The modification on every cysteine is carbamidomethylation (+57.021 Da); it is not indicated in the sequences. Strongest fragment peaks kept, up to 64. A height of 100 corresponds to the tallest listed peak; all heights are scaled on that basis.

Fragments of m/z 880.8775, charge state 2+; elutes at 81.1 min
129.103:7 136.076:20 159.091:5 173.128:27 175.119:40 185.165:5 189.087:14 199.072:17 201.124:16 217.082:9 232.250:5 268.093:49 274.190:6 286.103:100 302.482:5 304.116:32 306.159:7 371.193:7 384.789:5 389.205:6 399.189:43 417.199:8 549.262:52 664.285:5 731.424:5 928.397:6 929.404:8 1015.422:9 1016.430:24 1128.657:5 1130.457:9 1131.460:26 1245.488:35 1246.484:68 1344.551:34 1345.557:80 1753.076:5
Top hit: DTSIVDDSTYDGWMR
Assignment confidence: very high
Modifications: none; Precursor error: +2.6 ppm; Intensity explained: 61%; Backbone bonds with an ion: 11 of 14; Measured neutral mass: 1759.740 Da; Stretches of unproven order: D1-T2, T9-Y10, G12-W13
Fragment assignments: 286.103 [b3-H2O]; 549.262 [y4]; 399.189 [b4-H2O]; 175.119 [y1]; 1245.488 [y10]; 1344.551 [y11]; 304.116 [b3]; 173.128 [internal SI-CO]; 136.076 [immonium Y]; 199.072 [b2-H2O]; 201.124 [internal SI]; 189.087 [a2]; 217.082 [b2]; 1015.422 [y8]; 1130.457 [y9]; 417.199 [b4]; 306.159 [y2]; 389.205 [a4]; 928.397 [y7]; 664.285 [y5]; 159.091 [immonium W]

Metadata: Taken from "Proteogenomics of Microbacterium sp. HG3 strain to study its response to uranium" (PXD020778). Species of origin: Microbacterium sp. Conditions of this sample: strain: HG3. Protein digestion was performed with trypsin. Spectra from Q Exactive HF.